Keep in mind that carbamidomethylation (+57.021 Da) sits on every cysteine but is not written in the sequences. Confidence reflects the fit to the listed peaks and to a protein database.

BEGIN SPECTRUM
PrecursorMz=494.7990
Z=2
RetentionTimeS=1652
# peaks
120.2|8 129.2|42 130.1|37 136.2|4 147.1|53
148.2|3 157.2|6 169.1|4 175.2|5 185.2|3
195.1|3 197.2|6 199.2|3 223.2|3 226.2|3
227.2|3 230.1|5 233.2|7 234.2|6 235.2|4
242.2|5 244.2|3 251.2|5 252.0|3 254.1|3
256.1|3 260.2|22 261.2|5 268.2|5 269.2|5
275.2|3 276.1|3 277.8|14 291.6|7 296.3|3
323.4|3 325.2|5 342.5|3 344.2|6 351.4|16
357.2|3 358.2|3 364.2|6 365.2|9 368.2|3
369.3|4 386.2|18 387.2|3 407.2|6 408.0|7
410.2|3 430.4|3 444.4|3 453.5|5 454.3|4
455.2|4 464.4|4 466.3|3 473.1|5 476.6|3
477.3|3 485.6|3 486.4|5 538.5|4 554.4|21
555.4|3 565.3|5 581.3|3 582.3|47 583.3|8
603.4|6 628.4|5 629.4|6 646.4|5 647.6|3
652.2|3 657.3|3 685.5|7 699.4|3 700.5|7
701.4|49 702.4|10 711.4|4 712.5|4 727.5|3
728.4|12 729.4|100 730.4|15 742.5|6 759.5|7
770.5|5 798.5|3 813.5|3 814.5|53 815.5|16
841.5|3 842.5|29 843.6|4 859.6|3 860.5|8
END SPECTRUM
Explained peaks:
729.4  b(6)
814.5  a(7)
147.1  y(1)
701.4  a(6)
582.3  b(5)
129.2  y(1)-H2O
842.5  b(7)
260.2  y(2)
554.4  a(5)
386.2  b(3)
730.4  b(6) iso1
365.2  b(6)²⁺
583.3  b(5) iso1
120.2  immonium F
759.5  y(6)
603.4  y(5)
742.5  y(6)-NH3
565.3  b(5)-NH3
230.1  b(2)
843.6  b(7) iso1
711.4  b(6)-H2O
368.2  b(3)-H2O
466.3  b(4)-NH3
387.2  b(3) iso1
Peptide candidates:
* TQRPVFLK: 99%
Modifications: none
Molecular formula: C46H77N13O11
Calculated monoisotopic mass: 987.5866 Da
Share of listed intensity explained: 57%
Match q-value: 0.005
From protein: Cation-independent mannose-6-phosphate receptor (IGF2R, P11717)
Residues: 1337-1344
Residues whose order the peaks leave open: T1-Q2, P4-V5

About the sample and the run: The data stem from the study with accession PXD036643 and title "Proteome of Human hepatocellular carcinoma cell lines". Sample origin: Homo sapiens. Experimental condition: run type: fraction series; strain: HCCLM3; material: cultured cells; health: hepatocellular carcinoma; medium: DMEM with 10% fetal bovine serum; extract: whole-cell lysate tryptic peptides, high-pH reversed-phase fractionated; fraction: 5. enzyme=trypsin. Spectra were recorded on Q Exactive HF using HCD fragmentation. Low-resolution MS/MS; allow 0.5 m/z on fragment masses.